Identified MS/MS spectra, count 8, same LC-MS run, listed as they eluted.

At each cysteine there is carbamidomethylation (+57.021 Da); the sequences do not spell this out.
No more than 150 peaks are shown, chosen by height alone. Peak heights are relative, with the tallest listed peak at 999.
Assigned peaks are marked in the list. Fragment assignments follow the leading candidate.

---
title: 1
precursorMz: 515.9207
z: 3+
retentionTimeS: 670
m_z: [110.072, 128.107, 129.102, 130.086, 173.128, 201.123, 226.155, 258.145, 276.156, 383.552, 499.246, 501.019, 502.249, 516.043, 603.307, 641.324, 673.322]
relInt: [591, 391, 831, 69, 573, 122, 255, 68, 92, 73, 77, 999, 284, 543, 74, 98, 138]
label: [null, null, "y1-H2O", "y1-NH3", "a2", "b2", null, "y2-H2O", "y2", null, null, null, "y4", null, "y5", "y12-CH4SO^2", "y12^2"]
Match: VTPKGESPM[Oxidation]TPEEK
Match probability: 0.90
Next best: none
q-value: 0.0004 | Neutral mass: 1544.740 Da

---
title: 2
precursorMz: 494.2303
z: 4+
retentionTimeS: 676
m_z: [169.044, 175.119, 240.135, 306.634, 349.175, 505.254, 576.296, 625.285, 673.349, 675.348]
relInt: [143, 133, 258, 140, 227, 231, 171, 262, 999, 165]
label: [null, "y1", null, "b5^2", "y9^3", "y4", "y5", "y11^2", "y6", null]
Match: HCDKAIGM[Oxidation]DEKPAQAMR
Match probability: 0.90
Next best: none
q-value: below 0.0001 | Neutral mass: 1972.892 Da

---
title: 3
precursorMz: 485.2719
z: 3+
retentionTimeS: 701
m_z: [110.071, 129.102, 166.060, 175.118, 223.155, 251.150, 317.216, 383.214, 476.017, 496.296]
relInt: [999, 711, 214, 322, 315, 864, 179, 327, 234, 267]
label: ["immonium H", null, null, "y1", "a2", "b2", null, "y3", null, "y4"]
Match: LHHLVDDKIHAR
Match probability: 0.90
Next best: none
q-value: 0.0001 | Neutral mass: 1452.794 Da

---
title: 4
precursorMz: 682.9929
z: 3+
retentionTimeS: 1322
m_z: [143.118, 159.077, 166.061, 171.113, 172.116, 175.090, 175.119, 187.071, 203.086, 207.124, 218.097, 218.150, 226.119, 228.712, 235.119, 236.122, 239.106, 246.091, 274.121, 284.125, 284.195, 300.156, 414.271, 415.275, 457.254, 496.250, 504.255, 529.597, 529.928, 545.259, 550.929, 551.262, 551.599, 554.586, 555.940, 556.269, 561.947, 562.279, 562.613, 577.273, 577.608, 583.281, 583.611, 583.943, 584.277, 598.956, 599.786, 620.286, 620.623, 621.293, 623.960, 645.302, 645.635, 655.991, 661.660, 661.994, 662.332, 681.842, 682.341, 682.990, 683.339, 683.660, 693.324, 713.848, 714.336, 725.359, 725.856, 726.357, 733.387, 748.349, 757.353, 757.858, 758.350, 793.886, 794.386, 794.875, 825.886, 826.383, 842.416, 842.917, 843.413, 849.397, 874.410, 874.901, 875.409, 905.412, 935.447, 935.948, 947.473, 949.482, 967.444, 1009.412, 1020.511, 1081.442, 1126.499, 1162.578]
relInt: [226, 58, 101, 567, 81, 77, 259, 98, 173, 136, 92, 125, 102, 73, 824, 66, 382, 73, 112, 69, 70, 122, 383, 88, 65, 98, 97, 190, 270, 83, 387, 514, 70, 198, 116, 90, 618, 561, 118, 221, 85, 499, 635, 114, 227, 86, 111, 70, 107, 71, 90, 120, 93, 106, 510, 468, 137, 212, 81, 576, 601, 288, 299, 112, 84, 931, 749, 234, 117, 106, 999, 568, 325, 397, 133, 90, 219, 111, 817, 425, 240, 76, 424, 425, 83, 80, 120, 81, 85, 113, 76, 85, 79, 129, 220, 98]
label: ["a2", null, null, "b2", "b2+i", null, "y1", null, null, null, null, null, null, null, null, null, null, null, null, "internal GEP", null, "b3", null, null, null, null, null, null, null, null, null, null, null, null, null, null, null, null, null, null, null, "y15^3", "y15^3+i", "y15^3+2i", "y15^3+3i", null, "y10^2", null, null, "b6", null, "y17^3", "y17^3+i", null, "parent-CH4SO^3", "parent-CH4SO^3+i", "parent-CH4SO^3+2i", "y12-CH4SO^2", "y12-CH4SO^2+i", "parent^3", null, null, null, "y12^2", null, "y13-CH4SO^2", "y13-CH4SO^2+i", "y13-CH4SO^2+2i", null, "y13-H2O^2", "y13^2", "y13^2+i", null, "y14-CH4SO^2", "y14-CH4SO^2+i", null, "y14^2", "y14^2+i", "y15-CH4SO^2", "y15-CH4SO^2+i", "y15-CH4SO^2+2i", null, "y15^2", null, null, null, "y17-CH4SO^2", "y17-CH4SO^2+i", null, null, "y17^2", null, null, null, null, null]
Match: LGEPHSIDRLGDASYNM[Oxidation]R
Match probability: 0.90
Next best: none
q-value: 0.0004 | Neutral mass: 2045.957 Da

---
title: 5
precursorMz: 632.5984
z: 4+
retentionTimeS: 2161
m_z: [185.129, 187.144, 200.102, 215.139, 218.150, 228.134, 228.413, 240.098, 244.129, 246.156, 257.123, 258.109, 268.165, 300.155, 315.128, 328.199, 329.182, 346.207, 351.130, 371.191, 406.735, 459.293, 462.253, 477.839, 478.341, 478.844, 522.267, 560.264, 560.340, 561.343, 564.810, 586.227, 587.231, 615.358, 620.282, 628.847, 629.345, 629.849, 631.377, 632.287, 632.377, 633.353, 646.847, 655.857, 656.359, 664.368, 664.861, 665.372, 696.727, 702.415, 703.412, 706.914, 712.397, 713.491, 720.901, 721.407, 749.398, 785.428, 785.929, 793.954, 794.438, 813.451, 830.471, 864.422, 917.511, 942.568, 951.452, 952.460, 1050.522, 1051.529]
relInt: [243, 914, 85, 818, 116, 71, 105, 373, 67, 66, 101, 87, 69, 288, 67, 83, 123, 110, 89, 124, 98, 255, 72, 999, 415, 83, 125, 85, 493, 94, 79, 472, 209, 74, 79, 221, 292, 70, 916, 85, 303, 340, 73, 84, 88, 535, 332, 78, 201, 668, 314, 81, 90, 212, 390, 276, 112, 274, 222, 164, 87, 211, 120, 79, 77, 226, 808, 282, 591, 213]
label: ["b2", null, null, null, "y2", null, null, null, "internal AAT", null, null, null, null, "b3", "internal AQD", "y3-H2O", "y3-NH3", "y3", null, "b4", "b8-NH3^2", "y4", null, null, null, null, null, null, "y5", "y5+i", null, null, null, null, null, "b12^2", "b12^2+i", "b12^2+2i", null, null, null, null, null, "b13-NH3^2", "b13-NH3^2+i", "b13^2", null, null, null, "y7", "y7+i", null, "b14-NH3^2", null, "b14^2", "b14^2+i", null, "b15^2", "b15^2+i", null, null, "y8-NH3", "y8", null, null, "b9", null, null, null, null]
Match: ALDAKKTTIAQDALEQQAATLQAK
Match probability: 0.99
Next best: none
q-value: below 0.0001 | Neutral mass: 2526.364 Da
Probably mixed in: TLVSDQVFEAR/2 at m/z 632.83, with 215.139 b2, 246.156 y2, 522.267 y4, 749.398 y6, 864.422 y7, 951.452 y8, 1050.522 y9

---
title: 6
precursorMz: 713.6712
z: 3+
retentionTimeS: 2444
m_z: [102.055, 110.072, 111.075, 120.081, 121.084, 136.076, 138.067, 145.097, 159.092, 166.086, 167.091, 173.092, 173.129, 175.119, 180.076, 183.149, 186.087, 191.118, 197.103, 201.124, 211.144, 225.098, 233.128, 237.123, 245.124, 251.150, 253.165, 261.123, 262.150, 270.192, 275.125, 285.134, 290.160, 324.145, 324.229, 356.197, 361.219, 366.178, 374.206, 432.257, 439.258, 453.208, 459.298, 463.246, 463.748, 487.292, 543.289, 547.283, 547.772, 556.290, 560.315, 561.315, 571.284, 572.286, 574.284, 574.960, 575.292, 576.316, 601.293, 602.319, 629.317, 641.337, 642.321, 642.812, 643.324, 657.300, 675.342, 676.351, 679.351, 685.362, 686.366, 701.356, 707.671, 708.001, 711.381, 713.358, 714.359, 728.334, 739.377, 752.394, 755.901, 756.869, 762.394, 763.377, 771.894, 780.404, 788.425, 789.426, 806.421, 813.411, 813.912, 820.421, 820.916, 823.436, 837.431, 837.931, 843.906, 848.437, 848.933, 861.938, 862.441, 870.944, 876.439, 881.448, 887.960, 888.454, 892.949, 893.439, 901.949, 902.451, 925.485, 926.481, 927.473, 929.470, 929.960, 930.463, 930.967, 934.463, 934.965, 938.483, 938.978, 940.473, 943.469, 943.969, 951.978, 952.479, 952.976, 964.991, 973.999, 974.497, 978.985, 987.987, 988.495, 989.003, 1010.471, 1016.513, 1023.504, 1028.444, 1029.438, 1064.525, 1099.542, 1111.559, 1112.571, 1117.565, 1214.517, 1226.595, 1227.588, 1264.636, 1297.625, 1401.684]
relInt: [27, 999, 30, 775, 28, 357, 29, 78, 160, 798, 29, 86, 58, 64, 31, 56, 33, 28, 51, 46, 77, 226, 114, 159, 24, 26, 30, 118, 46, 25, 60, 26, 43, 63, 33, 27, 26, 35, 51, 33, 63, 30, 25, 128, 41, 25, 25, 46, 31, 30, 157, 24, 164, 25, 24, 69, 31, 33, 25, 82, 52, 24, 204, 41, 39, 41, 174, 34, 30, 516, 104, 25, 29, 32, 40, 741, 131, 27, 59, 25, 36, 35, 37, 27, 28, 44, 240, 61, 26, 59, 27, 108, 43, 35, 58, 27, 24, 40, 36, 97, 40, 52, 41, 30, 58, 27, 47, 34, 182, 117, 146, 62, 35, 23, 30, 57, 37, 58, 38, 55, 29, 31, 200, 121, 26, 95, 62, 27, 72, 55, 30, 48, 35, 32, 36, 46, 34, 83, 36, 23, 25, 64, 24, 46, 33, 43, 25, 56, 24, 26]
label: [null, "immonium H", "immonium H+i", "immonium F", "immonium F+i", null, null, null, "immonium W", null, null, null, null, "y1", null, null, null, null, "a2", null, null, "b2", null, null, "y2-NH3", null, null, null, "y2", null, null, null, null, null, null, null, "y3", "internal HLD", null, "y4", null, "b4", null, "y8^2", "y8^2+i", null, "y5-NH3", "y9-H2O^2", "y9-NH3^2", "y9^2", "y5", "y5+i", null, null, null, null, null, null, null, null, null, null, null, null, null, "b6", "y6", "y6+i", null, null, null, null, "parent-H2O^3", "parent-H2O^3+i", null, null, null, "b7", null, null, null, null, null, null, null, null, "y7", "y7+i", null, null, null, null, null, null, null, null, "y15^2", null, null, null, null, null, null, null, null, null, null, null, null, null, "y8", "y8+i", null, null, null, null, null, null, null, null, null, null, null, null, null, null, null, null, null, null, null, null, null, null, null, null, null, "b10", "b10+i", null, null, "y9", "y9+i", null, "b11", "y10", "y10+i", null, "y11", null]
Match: HSLDGFANADWHLDQAVSR
Match probability: 0.99
Next best: none
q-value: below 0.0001 | Neutral mass: 2137.992 Da

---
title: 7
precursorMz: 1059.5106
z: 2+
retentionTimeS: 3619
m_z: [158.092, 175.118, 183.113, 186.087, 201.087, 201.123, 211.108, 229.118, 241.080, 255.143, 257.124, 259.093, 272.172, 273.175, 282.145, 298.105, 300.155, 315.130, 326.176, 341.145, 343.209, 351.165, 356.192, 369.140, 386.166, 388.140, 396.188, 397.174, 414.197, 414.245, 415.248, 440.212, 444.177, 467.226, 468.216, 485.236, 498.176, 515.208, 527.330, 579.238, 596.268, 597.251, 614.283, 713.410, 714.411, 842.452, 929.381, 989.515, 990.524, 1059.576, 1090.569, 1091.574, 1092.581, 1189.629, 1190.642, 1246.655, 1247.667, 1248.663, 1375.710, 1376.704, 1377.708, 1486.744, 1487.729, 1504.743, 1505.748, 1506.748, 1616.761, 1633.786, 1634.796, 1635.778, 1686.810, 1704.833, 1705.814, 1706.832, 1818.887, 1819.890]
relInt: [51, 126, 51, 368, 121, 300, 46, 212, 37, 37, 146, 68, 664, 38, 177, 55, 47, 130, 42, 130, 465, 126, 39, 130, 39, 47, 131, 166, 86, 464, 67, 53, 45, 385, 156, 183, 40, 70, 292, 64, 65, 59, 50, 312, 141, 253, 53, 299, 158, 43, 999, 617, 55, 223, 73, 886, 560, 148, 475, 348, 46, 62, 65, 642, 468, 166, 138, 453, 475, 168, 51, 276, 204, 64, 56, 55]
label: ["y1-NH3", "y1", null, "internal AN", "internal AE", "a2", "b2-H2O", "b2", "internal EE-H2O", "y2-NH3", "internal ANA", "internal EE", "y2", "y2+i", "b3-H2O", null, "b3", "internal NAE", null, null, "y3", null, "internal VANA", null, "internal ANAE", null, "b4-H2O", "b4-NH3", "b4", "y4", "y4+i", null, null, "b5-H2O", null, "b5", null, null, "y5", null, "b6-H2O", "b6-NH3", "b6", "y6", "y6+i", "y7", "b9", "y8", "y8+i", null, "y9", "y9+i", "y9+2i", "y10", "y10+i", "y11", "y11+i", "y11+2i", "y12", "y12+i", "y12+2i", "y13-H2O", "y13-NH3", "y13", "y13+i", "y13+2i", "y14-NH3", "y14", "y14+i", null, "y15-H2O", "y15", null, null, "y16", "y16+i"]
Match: EVANAEEEGVTFEWLAAPR
Match probability: 0.99
Next best: none
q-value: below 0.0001 | Neutral mass: 2117.007 Da

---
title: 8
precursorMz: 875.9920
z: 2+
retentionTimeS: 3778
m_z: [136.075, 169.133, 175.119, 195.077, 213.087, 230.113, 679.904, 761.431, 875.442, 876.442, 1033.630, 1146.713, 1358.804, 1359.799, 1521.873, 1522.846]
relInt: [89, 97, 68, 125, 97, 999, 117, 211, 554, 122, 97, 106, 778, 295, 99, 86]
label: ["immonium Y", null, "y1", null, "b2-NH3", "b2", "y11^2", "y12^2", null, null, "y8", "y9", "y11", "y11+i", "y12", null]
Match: TQYPDLYELLLVKR
Match probability: 0.90
Next best: none
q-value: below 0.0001 | Neutral mass: 1749.969 Da

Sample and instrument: The origin of the sample is Caulobacter vibrioides. The study maps protein interaction partners of the cell-division regulator DipM and its autolysin targets in Caulobacter crescentus by crosslinking co-immunoprecipitation and mass spectrometry. These runs belong to the SdpA-FLAG bait experiment, in which the FLAG-tagged lytic transglycosylase SdpA is compared with an untagged SdpA control strain. Formaldehyde-crosslinked cells grown in M2G with xylose were lysed (French press, Triton X-100), anti-FLAG magnetic bead pull-down, on-bead trypsin digestion, C18 cleanup, LC-MS/MS on Q Exactive Plus. The peptides result from digestion with trypsin. How were the spectra acquired? On Q Exactive Plus, using HCD.